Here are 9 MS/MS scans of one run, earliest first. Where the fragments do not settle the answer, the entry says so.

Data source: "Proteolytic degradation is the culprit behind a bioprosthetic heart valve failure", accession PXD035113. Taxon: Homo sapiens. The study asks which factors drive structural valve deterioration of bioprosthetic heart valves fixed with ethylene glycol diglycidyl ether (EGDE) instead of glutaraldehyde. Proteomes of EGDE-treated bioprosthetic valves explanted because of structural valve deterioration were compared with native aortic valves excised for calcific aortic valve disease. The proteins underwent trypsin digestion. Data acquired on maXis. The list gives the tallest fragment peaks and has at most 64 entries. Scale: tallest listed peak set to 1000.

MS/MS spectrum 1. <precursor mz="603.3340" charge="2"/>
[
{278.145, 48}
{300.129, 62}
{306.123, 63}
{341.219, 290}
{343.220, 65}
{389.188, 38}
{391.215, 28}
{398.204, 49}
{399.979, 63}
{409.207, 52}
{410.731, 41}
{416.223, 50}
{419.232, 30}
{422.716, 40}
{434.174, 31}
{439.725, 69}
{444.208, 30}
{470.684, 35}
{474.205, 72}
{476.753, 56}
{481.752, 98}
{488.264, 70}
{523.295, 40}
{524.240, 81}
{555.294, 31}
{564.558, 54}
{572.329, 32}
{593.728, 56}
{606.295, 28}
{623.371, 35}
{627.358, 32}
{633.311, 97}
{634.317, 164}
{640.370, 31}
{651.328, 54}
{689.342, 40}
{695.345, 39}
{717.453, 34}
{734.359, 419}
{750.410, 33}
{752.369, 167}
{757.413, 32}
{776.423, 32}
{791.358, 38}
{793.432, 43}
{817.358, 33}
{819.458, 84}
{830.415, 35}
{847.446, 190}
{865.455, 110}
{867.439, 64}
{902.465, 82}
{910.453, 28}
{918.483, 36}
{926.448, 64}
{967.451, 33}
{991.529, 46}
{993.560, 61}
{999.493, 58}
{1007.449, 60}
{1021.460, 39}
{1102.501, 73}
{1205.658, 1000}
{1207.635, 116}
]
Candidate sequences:
1. [Carbamidomethyl]-HQQTVTIPPK: 25%
2. H[Carbamidomethyl]QQTVTIPPK: 10%
Identified fragments, assuming the first:
parent 1205.658
b6-18 734.359
y3 341.219
b7-18 847.446
b6 752.369
b7 865.455
b8(2+) 481.752
b5-18 633.311
b2-17 306.123
b5 651.328

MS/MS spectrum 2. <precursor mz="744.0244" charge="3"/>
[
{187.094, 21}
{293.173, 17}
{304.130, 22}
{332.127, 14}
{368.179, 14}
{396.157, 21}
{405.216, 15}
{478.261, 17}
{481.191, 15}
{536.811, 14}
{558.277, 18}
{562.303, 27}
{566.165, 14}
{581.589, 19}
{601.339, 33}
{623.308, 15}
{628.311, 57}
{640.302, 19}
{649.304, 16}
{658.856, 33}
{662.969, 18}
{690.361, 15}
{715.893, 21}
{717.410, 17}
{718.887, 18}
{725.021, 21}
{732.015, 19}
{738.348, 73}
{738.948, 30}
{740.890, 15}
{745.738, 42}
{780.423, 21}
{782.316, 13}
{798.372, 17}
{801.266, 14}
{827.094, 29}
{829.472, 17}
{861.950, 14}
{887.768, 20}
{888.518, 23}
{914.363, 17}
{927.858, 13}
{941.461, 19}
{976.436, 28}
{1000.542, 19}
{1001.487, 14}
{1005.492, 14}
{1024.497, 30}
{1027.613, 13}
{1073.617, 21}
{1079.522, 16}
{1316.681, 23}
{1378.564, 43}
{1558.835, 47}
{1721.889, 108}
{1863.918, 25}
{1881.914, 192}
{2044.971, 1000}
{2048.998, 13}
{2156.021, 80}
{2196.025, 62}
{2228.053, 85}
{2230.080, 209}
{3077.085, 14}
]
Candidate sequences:
1. GQYC[Carbamidomethyl]YELDEK[Carbamidomethyl]AVRPGYPK: 35%
Identified fragments:
y16 2044.971
y15 1881.914
y14 1721.889
y17-17 2156.021
parent-17(3+) 738.348
y13 1558.835
y10(2+) 601.339
y11(2+) 658.856
y15-18 1863.918
y11 1316.681
y17(3+) 725.021
y15(2+) 941.461
b7 914.363
y6 717.410
y9(2+) 536.811
b3-17 332.127

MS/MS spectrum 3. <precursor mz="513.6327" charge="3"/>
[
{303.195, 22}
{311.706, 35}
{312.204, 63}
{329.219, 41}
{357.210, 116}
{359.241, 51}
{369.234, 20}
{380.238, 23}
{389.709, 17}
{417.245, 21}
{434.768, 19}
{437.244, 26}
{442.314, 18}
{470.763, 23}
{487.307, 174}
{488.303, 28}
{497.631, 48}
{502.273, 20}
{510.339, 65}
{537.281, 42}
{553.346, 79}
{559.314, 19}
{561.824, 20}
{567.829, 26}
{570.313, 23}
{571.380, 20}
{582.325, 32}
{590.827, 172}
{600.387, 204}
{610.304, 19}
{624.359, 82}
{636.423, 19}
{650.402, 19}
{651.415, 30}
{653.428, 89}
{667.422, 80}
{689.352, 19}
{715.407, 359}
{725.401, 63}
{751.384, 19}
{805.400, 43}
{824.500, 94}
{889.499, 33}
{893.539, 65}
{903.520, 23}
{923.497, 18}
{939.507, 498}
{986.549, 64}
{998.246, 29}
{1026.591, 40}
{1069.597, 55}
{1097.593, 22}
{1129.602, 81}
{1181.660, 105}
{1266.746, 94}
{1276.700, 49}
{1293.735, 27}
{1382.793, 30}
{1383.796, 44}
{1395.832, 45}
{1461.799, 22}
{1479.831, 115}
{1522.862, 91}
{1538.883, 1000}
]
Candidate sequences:
1. RVT[Dehydrated]IM[Oxidation]PKDIQLAR: 55%
Identified fragments:
parent 1538.883
b8 939.507
y6 715.407
y5 600.387
y4 487.307
b10(2+) 590.827
y9-18 1069.597
y3 359.241
b11-17 1276.700
y12 isotope 1383.796
b10-17(2+) 582.325
y12 1382.793
b11 1293.735

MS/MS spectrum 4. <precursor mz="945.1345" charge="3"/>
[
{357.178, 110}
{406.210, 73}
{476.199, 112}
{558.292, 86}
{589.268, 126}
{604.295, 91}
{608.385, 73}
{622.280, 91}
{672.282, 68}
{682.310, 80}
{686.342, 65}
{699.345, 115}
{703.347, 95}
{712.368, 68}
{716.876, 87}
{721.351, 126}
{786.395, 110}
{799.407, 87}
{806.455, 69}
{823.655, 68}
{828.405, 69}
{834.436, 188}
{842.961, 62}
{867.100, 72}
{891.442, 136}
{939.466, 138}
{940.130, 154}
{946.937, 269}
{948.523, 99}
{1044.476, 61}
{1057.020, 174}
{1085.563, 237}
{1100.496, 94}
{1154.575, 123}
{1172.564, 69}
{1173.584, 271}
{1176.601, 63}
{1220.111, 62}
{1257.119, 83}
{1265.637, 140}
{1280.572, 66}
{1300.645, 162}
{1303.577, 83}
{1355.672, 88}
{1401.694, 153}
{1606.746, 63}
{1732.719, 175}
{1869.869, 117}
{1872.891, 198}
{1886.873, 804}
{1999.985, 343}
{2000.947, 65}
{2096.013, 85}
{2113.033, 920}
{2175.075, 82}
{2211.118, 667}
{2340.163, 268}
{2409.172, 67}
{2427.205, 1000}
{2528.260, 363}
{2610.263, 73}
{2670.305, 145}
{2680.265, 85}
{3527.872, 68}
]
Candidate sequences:
1. YAATSQVLLPSK[Carbamidomethyl]DVMQGTDEHVVC[Carbamidomethyl]K: 15%
2. YAATSQVLLPSKDVMQGTDEH[Carbamidomethyl]VVC[Carbamidomethyl]K: 10%
3. YAATSQVLLPSKD[Carbamidomethyl]VMQGTDEHVVC[Carbamidomethyl]K: 10%
Identified fragments, assuming the first:
y21 2427.205
y18 2113.033
y16 1886.873
y22 2528.260
y17 1999.985
y20 2340.163
b8 834.436
y18(2+) 1057.020
y24 2670.305
parent-17(3+) 939.466
b7 721.351
y16-17 1869.869
b7-18 703.347
b6 622.280
y18-17 2096.013
y11 1303.577
y3 406.210
y23(3+) 867.100
y21-18 2409.172
y9 1044.476

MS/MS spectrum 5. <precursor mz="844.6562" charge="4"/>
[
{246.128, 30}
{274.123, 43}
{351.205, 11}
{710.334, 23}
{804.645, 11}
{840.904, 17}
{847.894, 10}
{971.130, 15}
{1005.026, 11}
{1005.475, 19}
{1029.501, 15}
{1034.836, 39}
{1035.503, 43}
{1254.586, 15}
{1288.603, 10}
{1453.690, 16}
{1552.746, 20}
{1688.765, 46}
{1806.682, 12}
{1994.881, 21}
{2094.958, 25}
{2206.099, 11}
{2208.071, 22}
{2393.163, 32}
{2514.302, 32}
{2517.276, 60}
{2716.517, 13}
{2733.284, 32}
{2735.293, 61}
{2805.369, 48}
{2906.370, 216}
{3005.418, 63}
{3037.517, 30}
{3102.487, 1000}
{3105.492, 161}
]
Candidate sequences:
1. C[Carbamidomethyl]LPVTAPEN[Deamidated]GKIVSSAM[Oxidation]EPDREYHFGQAVR: 70%
2. C[Carbamidomethyl]LPVTAPEN[Deamidated]GKIVSSAMEP[Oxidation]DREYHFGQAVR: 10%
3. C[Carbamidomethyl]LPVTAPEN[Deamidated]GKIVSSAMEPDREYH[Oxidation]FGQAVR: 5%
Identified fragments, assuming the first:
b28 3102.487
y26 2906.370
y27 3005.418
y25 2805.369
b2 274.123
y28(3+) 1034.836
y21 2393.163
a2 246.128
y18 2094.958
y19 2208.071
y26(2+) 1453.690
y22(2+) 1254.586
y29(4+) 804.645

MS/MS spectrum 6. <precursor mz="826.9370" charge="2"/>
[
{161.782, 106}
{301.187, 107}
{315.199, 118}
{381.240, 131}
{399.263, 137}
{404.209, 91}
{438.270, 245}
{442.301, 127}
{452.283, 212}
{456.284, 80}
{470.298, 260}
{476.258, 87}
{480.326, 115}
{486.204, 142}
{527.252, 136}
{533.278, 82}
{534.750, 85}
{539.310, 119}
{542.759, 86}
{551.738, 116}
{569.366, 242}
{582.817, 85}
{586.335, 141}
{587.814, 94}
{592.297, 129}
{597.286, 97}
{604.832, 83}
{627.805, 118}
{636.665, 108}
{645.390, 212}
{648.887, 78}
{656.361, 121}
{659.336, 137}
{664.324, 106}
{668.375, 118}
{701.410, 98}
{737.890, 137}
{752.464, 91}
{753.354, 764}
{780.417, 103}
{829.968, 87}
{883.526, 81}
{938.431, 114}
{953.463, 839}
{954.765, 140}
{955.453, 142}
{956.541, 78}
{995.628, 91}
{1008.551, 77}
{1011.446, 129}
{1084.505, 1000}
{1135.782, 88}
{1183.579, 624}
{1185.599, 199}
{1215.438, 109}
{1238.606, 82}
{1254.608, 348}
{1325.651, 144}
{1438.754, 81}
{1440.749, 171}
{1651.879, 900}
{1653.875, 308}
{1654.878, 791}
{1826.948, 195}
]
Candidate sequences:
1. TLLAAVMSLPEEHNK: 99%
Chemical formula: C72H121N19O23S | Share of listed intensity explained: 42% | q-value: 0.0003 | Taxon: Homo sapiens | Stretches of unproven order: T1-L2, S8-L9, P10-E11, E12-K15
Identified fragments:
y9 1084.505
y8 953.463
y6 753.354
y10 1183.579
y11 1254.608
b5 470.298
b6 569.366
b5-18 452.283
y12 1325.651
b4 399.263
y4 527.252
y10(2+) 592.297
a5 442.301
y11(2+) 627.805
y9(2+) 542.759
y13 1438.754

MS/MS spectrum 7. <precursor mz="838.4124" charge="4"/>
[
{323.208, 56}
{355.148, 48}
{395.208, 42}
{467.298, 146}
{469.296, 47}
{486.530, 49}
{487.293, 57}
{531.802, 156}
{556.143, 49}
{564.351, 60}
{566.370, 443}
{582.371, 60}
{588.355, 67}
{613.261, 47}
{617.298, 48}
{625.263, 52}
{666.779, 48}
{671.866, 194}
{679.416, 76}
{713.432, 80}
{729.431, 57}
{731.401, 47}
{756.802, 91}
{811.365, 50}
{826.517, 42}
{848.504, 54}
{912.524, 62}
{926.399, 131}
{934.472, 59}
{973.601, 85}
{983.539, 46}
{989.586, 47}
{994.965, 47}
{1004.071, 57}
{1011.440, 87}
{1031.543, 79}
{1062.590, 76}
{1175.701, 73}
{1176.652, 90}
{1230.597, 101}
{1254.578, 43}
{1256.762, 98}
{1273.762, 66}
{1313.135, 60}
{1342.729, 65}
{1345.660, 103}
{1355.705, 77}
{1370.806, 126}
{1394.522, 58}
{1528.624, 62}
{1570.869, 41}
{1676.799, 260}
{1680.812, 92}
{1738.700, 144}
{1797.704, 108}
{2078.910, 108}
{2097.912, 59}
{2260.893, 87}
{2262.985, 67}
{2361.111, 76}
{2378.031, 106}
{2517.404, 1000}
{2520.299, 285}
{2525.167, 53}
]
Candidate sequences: no peptide assigned

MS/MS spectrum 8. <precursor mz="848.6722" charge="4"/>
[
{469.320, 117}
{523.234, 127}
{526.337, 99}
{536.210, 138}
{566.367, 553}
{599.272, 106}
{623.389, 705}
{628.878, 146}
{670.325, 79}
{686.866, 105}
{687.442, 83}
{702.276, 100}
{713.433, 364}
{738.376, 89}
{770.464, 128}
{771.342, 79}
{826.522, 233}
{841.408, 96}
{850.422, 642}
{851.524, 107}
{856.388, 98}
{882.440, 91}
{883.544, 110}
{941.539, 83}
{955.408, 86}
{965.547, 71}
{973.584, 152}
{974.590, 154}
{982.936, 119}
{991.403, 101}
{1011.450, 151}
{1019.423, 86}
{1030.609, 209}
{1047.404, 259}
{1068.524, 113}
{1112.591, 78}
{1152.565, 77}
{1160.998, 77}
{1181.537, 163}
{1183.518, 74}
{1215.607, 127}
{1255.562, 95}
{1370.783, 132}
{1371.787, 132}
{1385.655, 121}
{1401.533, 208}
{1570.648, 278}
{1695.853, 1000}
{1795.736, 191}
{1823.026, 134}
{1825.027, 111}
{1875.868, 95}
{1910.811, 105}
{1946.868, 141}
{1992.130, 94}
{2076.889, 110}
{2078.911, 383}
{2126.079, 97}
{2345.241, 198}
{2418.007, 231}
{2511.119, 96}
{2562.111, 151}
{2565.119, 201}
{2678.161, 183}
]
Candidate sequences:
1. SC[Carbamidomethyl]DKTH[Carbamidomethyl]TC[Carbamidomethyl]PPC[Carbamidomethyl]PAPELLGGPSVFLFPPKPK: 15%
2. SC[Carbamidomethyl]DK[Carbamidomethyl]THTC[Carbamidomethyl]PPC[Carbamidomethyl]PAPELLGGPSVFLFPPKPK: 10%
3. [Carbamidomethyl]-SC[Carbamidomethyl]DKTHTC[Carbamidomethyl]PPC[Carbamidomethyl]PAPELLGGPSVFLFPPKPK: 10%
4. SC[Carbamidomethyl]D[Carbamidomethyl]KTHTC[Carbamidomethyl]PPC[Carbamidomethyl]PAPELLGGPSVFLFPPKPK: 5%
Identified fragments, assuming the first:
y5 566.367
b18 2078.911
y6 713.433
b8 1047.404
y7 826.522
b11 1401.533
y22 2345.241
b15 1795.736
y8 isotope 974.590
y8 973.584
b17(2+) 1011.450
y11(2+) 628.878
y17 1823.026
y13 1370.783
y13 isotope 1371.787
int(PPC[Carbamidomethyl]PA) 523.234
y4 469.320

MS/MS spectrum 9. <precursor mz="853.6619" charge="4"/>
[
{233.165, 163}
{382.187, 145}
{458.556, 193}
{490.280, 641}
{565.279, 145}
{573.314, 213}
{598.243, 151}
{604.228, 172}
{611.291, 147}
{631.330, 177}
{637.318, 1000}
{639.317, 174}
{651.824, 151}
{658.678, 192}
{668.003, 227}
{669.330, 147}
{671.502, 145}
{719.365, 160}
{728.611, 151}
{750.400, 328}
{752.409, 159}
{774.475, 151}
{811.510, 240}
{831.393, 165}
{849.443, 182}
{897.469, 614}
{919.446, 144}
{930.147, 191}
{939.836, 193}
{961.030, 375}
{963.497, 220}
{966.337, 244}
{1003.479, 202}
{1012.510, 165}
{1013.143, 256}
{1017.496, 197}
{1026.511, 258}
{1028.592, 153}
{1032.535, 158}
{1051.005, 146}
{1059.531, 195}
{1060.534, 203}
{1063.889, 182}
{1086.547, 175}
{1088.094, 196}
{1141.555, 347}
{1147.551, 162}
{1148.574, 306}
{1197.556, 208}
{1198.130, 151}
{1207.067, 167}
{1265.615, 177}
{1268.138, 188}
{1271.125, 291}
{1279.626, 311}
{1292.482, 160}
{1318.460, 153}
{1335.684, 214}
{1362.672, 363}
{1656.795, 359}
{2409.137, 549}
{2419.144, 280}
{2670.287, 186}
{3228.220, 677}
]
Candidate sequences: unknown